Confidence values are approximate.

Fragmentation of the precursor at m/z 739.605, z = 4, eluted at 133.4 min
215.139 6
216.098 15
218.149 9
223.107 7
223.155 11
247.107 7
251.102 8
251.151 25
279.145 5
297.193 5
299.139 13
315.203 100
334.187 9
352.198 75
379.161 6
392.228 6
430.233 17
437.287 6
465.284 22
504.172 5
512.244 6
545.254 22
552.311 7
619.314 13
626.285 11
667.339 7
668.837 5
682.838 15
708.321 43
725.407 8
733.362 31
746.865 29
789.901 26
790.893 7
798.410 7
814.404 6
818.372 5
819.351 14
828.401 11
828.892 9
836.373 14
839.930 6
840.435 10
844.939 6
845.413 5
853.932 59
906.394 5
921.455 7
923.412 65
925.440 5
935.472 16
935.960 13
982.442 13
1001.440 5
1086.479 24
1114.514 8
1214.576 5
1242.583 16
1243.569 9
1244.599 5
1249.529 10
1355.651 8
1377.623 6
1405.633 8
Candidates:
* TIHLSDAEDVRPMLQYYSQYDDPAK: 99%
PTMs: none | Calculated monoisotopic mass: 2954.3756 Da | Cleavages seen: 18 of 24 | Precursor neutral mass: 2954.391 Da
Peak identities:
315.203,y(3)
352.198,b(3)
923.412,y(8)
853.932,b(15)(2+)
708.321,y(6)
733.362,b(13)(2+)
789.901,b(14)(2+)
251.151,int IH
1086.479,y(9)
545.254,y(5)
465.284,b(4)
430.233,y(4)
935.472,b(16)(2+)
216.098,int SQ
819.351,y(7)-NH3
836.373,y(7)
982.442,b(9)
619.314,b(11)(2+)
223.155,int IH-CO
1249.529,y(10)
218.149,y(2)
334.187,b(3)-H2O
251.102,int YS
667.339,b(6)
552.311,b(5)
223.107,int YS-CO
844.939,b(15)-H2O(2+)
1377.623,y(11)
437.287,a(4)
379.161,int YSQ
215.139,b(2)
818.372,y(7)-H2O
845.413,b(15)-NH3(2+)
297.193,y(3)-H2O
906.394,y(8)-NH3

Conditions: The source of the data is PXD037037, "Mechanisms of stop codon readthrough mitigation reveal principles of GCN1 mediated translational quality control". Species listed for the study: Caenorhabditis elegans and Homo sapiens. The protein sample was treated with trypsin for digestion. Recorded with HCD fragmentation (instrument: Q Exactive HF).